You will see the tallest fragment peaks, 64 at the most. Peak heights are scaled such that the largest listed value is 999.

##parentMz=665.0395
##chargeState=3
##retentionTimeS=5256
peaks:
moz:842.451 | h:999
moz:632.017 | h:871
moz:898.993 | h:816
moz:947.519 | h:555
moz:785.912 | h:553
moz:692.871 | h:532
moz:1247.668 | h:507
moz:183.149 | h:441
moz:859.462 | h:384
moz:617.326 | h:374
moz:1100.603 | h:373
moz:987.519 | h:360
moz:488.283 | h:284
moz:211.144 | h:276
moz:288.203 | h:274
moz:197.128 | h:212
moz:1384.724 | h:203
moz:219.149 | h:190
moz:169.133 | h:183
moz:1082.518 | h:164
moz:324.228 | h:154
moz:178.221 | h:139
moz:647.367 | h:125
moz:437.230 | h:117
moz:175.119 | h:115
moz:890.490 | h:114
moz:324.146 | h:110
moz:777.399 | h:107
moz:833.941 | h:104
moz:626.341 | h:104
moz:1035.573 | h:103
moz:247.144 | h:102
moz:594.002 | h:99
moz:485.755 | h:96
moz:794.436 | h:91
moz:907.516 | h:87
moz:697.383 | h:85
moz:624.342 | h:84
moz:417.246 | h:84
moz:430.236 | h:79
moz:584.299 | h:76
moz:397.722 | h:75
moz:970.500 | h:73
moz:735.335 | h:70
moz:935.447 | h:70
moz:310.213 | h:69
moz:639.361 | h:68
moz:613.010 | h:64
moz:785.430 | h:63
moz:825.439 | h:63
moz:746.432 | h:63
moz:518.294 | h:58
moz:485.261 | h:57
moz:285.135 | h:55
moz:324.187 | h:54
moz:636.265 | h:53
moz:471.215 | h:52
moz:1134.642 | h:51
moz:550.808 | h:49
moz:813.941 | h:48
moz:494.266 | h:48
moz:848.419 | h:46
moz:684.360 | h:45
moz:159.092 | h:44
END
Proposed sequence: VPILWHFLQK(gg)EAELR (99%)
Chemical formula: C94H145N25O23
Precursor error: +1.1 ppm
Intensity explained: 85%
Bond coverage: 14 of 14
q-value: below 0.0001
Protein: E3 ubiquitin-protein ligase RNF213 (RNF213, Q63HN8)
Annotation: 175.119 is y1, 288.203 is y2, 417.246 is y3, 488.283 is y4, 617.326 is y5, 859.462 is y6, 430.236 is y6 2+, 987.519 is y7, 494.266 is y7 2+, 1100.603 is y8, 550.808 is y8 2+, 1247.668 is y9, 624.342 is y9 2+, 1384.724 is y10, 692.871 is y10 2+, 785.912 is y11 2+, 842.451 is y12 2+, 898.993 is y13 2+, 947.519 is y14 2+, 632.017 is y14 3+, 197.128 is b2, 310.213 is b3, 746.432 is b6, 1134.642 is b9, 970.500 is y7-NH3, 485.261 is y7-H2O 2+, 485.755 is y7-NH3 2+, 684.360 is y10-NH3 2+, 777.399 is y11-NH3 2+, 833.941 is y12-NH3 2+, 890.490 is y13-NH3 2+, 169.133 is a2, 183.149 is internal PI-CO, 211.144 is internal PI, 285.135 is internal HF, 324.146 is internal WH, 324.228 is internal PIL, 437.230 is internal LWH, 471.215 is internal WHF, 584.299 is internal LWHF, 647.367 is internal PILWH, 794.436 is internal PILWHF, 159.092 is imm(W)

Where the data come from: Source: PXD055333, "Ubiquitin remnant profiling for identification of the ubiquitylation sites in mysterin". The origin of the sample is Homo sapiens. Conditions of this sample: strain: HEK293T; material: cells; genotype: mysterin RZ finger mutant (H4509A) overexpression; extract: K-ε-GG ubiquitin remnant peptide enrichment. The protease used was trypsin. The spectra come from Orbitrap Fusion Lumos, and fragmentation was by HCD.